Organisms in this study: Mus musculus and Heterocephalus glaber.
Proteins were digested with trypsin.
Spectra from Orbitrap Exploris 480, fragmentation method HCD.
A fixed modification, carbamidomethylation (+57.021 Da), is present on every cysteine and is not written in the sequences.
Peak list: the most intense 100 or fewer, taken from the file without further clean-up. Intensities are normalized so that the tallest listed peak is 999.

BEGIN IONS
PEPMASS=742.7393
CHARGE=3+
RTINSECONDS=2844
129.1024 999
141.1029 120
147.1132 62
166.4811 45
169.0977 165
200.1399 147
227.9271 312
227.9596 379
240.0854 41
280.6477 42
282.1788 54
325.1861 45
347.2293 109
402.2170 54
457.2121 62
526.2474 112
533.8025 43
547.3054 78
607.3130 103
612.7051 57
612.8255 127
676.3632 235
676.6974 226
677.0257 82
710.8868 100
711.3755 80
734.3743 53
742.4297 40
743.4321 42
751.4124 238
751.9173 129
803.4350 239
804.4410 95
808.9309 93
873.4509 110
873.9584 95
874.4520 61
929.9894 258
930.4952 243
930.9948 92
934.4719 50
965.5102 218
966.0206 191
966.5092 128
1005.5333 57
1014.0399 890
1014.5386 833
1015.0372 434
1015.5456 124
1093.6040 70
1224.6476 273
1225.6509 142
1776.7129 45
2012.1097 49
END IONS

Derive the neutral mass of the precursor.
2225.196 Da [(m/z − 1.00728) × 3].

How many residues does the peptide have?
The peptide has 20 residues.

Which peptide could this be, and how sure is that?
1) AKPALEDLRQGLMPVMESLK [confident]

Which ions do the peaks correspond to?
129.1024 = y1-H2O; 141.1029 = int. PA-CO; 147.1132 = y1; 169.0977 = int. PA; 200.1399 = b2; 347.2293 = y3; 402.2170 = y7++; 457.2121 = int. PVME; 526.2474 = int. PALED; 607.3130 = y5; 676.3632 = y18+++; 676.6974 = y18+++ M+1; 677.0257 = y18+++ M+2; 751.4124 = y13++; 751.9173 = y13++ M+1; 803.4350 = y7; 804.4410 = y7 M+1; 808.9309 = y14++; 873.4509 = y15++; 873.9584 = y15++ M+1; 929.9894 = y16++; 930.4952 = y16++ M+1; 930.9948 = y16++ M+2; 934.4719 = y8; 965.5102 = y17++; 966.0206 = y17++ M+1; 1005.5333 = y18-NH3++; 1014.0399 = y18++; 1014.5386 = y18++ M+1; 1015.0372 = y18++ M+2; 1015.5456 = y18++ M+3